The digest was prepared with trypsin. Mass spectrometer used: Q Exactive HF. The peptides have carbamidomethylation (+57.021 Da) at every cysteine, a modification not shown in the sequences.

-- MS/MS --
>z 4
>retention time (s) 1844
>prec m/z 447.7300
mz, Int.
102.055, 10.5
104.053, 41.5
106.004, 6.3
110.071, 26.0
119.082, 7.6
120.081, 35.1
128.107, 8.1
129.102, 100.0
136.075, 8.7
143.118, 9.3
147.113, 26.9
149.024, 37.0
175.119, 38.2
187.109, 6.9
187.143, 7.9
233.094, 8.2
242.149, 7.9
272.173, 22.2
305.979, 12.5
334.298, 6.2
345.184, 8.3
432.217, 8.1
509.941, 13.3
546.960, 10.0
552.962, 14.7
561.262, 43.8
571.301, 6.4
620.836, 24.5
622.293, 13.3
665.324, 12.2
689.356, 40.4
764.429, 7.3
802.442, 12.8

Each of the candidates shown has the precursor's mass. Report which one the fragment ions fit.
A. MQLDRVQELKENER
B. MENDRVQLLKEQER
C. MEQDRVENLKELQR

(B)

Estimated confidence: high, 90%
Peak identities:
175.119 y1
432.217 y3
561.262 y4
689.356 y5
345.184 y5²⁺
802.442 y6
764.429 y12²⁺
509.941 y12³⁺
552.962 y13³⁺
233.094 a2
102.055 imm E
104.053 imm M